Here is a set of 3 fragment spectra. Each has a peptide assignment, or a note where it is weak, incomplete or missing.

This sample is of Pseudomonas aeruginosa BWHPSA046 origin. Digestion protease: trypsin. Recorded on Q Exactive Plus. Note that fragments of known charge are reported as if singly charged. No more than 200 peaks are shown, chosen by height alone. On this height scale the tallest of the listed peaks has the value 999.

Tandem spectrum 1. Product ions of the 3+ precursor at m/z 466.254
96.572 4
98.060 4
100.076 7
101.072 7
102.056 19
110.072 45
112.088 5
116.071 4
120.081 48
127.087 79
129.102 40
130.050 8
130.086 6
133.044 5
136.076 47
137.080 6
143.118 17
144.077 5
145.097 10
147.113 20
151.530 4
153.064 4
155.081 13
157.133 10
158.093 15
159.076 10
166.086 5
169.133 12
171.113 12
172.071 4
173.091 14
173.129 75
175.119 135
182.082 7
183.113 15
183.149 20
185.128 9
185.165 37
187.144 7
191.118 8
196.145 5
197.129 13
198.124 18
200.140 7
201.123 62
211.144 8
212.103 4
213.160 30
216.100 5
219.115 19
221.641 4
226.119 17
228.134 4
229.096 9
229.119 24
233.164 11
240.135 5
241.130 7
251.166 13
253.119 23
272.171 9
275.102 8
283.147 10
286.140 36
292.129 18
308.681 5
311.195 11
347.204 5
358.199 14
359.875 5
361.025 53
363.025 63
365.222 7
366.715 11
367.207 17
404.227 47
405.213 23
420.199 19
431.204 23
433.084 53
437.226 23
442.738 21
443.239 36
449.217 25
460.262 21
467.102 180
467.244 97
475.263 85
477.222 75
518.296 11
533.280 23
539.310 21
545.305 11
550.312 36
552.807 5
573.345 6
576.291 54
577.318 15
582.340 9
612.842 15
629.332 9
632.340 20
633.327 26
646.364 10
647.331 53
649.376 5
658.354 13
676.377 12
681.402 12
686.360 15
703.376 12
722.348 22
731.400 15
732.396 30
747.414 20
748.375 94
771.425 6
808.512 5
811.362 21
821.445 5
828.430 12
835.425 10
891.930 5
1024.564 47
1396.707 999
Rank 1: HGAK(+43.01)LVTAVAC(+57.02)AR
Certainty: 50%
Lower-ranked matches: (+43.01)-HGAKLVTAVAC(+57.02)AR, probability 35%
Positional isomers that this scan does not fully resolve.
Identified fragments for the first candidate:
ion	m/z
immonium H	110.072
immonium R-NH3	112.088
immonium C(cam)	133.044
y1-NH3	158.093
y1	175.119
b4²⁺	219.115
b7-H2O²⁺	366.715
b7-NH3²⁺	367.207
b4-NH3	420.199
b4	437.226
y4	477.222
b5-NH3	533.280
b5	550.312
y5	576.291
b6-NH3	632.340
y6	647.331
b6	649.376
y7	748.375

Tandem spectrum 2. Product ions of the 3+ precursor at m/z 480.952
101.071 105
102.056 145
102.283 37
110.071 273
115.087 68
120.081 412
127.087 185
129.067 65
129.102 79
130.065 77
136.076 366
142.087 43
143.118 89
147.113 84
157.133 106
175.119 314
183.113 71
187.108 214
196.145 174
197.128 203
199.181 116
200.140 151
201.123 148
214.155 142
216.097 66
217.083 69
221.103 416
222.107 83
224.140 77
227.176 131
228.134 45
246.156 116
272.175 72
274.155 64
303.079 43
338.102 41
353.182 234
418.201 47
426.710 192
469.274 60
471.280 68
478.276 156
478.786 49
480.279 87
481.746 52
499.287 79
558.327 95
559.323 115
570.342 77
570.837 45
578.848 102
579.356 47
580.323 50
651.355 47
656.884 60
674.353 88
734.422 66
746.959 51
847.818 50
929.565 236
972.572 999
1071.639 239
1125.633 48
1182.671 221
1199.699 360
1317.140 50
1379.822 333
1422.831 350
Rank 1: QLQVPK(+43.01)YLRPR
Certainty: 55%
Identified fragments:
ion	m/z
a1	101.071
immonium Y	136.076
y1	175.119
a2	214.155
b2-H2O	224.140
y2	272.175
b3-NH3	353.182
b4	469.274
y7-NH3²⁺	478.276
y10²⁺	656.884
y7	972.572
y8	1071.639
y9-NH3	1182.671
y9	1199.699

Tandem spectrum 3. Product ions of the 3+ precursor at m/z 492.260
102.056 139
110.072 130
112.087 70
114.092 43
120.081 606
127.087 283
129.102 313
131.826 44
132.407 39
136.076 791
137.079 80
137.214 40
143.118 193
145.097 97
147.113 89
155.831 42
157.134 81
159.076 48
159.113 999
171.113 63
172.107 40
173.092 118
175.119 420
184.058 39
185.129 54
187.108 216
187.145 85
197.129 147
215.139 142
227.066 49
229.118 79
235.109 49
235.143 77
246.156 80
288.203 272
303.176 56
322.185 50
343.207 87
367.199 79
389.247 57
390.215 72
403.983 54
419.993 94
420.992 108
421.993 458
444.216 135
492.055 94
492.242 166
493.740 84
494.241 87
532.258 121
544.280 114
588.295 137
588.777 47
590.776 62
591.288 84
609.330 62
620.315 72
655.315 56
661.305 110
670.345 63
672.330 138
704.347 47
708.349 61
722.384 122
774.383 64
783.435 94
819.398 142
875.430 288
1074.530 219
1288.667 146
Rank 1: SVLTAQTIEH(+57.02)YR
Certainty: 70%
Identified fragments:
ion	m/z
immonium E	102.056
immonium H	110.072
immonium R-NH3	112.087
immonium Y	136.076
immonium Y isotope	137.079
a2	159.113
y1	175.119
b2	187.108
y3	532.258
y9²⁺	588.295
y4	661.305
y5	774.383
y6	875.430
y8	1074.530
y10	1288.667